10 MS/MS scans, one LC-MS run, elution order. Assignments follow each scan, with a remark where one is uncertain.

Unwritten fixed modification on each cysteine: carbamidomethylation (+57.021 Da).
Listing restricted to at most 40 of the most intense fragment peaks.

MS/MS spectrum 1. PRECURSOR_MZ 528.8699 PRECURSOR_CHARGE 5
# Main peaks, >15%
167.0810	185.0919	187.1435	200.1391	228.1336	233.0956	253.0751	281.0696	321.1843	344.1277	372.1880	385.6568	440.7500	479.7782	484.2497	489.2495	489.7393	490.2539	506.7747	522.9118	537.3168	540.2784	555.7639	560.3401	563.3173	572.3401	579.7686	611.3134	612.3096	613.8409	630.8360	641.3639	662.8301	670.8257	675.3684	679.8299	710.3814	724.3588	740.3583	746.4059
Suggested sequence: none found

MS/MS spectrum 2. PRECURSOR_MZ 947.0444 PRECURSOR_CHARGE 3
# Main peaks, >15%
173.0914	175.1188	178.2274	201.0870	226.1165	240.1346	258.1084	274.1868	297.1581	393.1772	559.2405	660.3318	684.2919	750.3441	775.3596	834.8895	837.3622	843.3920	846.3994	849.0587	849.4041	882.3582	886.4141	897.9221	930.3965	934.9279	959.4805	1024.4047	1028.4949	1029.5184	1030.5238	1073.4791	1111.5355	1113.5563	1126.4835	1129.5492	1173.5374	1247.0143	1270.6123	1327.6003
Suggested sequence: AEGYEKT(ph)DDVS(ph)EKTS(ph)LADQEEVR, 55%; alternatively AEGY(ph)EKTDDVS(ph)EKTS(ph)LADQEEVR, 15%; alternatively AEGY(ph)EKT(ph)DDVSEKTS(ph)LADQEEVR, 10%
The site of the modification is ambiguous.
Peak labels (best match): a2 (173.09), y1 (175.12), b2 (201.09), b3 (258.11), y2 (274.19), y5 (660.33), y6 (775.36), y7 (846.40), y8 (959.48), y9-H3PO4 (1028.49), y9 (1126.48), y10-H3PO4 (1129.55)

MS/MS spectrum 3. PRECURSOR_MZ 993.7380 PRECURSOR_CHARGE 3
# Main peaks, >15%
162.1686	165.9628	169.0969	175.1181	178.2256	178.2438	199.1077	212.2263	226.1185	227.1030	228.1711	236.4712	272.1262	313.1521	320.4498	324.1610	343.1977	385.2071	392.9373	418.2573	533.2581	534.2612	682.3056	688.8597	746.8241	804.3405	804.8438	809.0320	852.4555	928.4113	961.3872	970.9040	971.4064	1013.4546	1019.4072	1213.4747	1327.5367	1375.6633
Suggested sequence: VKDIGS(ph)EN(deam)DFADDEHSTFEDNDSRR, 90%
Residues whose order the peaks leave open: V1-K2, I4-D9, F10-D12, H15-D20, N21-D22, S23-R24
Peak labels: y1 (175.12), b2 (228.17), y5(2+) (324.16), b3 (343.20), y3 (418.26), y11(2+) (682.31), y12(2+) (746.82), y13(2+) (804.34), y13(2+) iso1 (804.84), y16(2+) (970.90), y16(2+) iso1 (971.41), y17-H2O(2+) (1019.41), y21-H3PO4(2+) (1213.47), y23-H3PO4(2+) (1327.54)

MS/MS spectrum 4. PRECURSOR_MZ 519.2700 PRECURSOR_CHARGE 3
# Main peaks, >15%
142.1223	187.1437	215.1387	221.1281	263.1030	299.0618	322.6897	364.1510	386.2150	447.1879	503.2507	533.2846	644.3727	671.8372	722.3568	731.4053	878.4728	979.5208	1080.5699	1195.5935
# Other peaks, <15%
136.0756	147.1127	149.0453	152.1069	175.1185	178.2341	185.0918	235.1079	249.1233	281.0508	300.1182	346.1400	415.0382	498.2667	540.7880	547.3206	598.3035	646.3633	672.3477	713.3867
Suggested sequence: unassigned

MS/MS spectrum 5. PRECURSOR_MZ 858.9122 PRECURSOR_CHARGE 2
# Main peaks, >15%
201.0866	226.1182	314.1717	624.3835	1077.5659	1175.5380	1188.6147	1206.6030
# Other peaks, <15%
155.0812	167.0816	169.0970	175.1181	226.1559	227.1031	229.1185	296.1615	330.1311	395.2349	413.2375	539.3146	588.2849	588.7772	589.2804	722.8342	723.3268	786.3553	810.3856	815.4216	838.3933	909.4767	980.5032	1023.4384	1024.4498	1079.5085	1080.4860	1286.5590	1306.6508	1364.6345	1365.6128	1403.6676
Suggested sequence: EALVEPASES(ph)PRPALA, 80%; alternatively EALVEPAS(ph)ESPRPALA, 10%
The site of the modification is ambiguous.
Peak labels (best match): internal PA (169.10), b2 (201.09), internal EP (227.10), internal VE (229.12), b3-H2O (296.16), b3 (314.17), b4-H2O (395.23), b4 (413.24), y11(2+) (588.28), y6 (624.38), y9-H3PO4 (909.48), y10-H3PO4 (980.50), y11-H3PO4 (1077.57), y11 (1175.54), y12-H3PO4 (1206.60), y12-H2O (1286.56), y13 (1403.67)

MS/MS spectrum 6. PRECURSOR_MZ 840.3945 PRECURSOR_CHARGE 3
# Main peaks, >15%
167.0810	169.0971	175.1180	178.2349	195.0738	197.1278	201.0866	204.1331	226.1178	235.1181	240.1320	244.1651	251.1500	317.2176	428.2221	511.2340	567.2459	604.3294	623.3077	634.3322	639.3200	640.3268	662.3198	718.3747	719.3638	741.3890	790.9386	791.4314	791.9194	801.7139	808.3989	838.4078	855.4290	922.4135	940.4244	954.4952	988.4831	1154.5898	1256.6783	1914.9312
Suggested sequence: S(ph)SSSVHLMEPQTTVVHNATDGIK via the M+1 peak, 40%; alternatively SSSS(ph)VHLMEPQTTVVHNATDGIK via the M+1 peak, 15%; alternatively SS(ph)SSVHLMEPQTTVVHNATDGIK via the M+1 peak, 15%; alternatively SSS(ph)SVHLMEPQTTVVHNATDGIK via the M+1 peak, 15%
The site of the modification is ambiguous.
Peak labels (best match): y3 (317.22), y8(2+) (428.22), internal HLME (511.23), b6-H3PO4 (567.25), y6 (604.33), y7 (718.37), y8-NH3 (838.41), y8 (855.43), b9-H3PO4 (940.42), y9 (954.50)

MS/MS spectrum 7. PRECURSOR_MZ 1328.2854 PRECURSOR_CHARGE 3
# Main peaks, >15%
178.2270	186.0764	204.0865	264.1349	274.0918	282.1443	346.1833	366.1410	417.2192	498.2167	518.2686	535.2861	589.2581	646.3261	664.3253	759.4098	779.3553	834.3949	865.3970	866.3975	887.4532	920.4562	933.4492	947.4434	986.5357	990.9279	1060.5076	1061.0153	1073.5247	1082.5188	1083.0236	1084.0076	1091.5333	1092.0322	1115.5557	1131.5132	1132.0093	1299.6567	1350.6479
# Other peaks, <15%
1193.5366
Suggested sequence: QYLNSPPSPGVEDPAPAPPSPGVCTS(ph)PSEVQLQTAGGGR via the M+1 peak, 75%; alternatively QYLNSPPSPGVEDPAPAPPSPGVCT(ph)SPSEVQLQTAGGGR via the M+1 peak, 10%
The site of the modification is ambiguous.
Peak labels (best match): a2 (264.13), internal SPP (282.14), y4 (346.18), y5 (417.22), internal PGVED (498.22), y6 (518.27), internal PPSPGV (535.29), b5-NH3 (589.26), y7 (646.33), y8 (759.41), y10 (986.54), y22-H3PO4(2+) (1082.52), y22-H3PO4(2+) iso1 (1083.02), y22(2+) (1131.51), y22(2+) iso1 (1132.01), y13 (1299.66)

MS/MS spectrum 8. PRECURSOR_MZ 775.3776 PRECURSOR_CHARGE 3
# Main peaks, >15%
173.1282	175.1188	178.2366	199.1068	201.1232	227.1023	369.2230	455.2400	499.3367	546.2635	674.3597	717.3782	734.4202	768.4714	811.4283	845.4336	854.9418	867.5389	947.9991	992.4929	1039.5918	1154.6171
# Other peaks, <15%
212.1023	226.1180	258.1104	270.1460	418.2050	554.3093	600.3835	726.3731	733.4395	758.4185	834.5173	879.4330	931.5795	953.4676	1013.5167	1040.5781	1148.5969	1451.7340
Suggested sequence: SLMSVSGIES(ph)VN(deam)GDVPATPVKR, 90%
Residues whose order the peaks leave open: S1-L2, M3-S4, V5-V11, G13-D14, P16-A17, P19-K21
Peak labels: a2 (173.13), y1 (175.12), internal TP (199.11), b2 (201.12), internal PAT (270.15), y4 (499.34), y5 (600.38), y14-H3PO4(2+) (726.37), y7 (768.47), y16-H3PO4(2+) (811.43), y17-H3PO4(2+) (854.94), y8 (867.54), y19-H3PO4(2+) (948.00), y18(2+) (953.47), y20-H3PO4(2+) (1013.52), y10 (1039.59), y11 (1154.62), y14-H3PO4 (1451.73)

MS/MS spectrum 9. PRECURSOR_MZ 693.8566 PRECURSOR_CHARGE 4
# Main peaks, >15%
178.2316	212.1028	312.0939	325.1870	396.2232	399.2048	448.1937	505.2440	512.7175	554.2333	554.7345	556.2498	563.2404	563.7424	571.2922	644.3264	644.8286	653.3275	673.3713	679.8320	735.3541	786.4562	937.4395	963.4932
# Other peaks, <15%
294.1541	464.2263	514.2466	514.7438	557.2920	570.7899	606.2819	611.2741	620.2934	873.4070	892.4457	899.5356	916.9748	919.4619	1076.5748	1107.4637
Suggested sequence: VGHFDPVTRS(ph)PLTQEQLIPNLAMK via the M+1 peak, 40%; alternatively VGHFDPVTRSPLT(ph)QEQLIPNLAMK via the M+1 peak, 10%; alternatively VGHFDPVT(ph)RSPLTQEQLIPNLAMK via the M+1 peak, 5%
The site of the modification is ambiguous.
Peak labels (best match): b3 (294.15), b5 (556.25), y6 (673.37), b13-H2O(2+) (735.35), y7 (786.46), y8 (899.54)

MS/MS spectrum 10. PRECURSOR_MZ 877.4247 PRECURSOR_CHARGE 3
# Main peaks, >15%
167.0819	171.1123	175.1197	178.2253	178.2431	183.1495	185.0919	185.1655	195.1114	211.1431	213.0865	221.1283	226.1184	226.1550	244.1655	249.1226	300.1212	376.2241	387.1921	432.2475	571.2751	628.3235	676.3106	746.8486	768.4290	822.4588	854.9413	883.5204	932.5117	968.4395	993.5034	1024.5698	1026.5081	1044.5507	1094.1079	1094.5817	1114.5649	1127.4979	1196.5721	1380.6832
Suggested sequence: AVSEVS(ph)INRSLDS(ph)LDPAGLLTSPK via the M+1 peak, 45%; alternatively AVSEVSINRS(ph)LDS(ph)LDPAGLLTSPK via the M+1 peak, 10%; alternatively AVSEVS(ph)INRS(ph)LDSLDPAGLLTSPK via the M+1 peak, 10%; alternatively AVS(ph)EVSINRSLDS(ph)LDPAGLLTSPK via the M+1 peak, 10%
The site of the modification is ambiguous.
Peak labels (best match): b2 (171.11), y2-H2O (226.16), y2 (244.17), b4 (387.19), y4 (432.25), b12(2+) (676.31), y9 (883.52)

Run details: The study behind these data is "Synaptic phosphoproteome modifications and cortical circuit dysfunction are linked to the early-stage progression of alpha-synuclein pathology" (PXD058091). Species: Mus musculus. Experimental condition: strain: C57; material: sensorimotor cortex homogenate; treatment: alpha-synuclein preformed fibrils; time: 3 months post-injection; extract: phosphopeptide enrichment (PolyMAC). Protease used: trypsin. MS instrument: Orbitrap Fusion Lumos | fragmentation: HCD.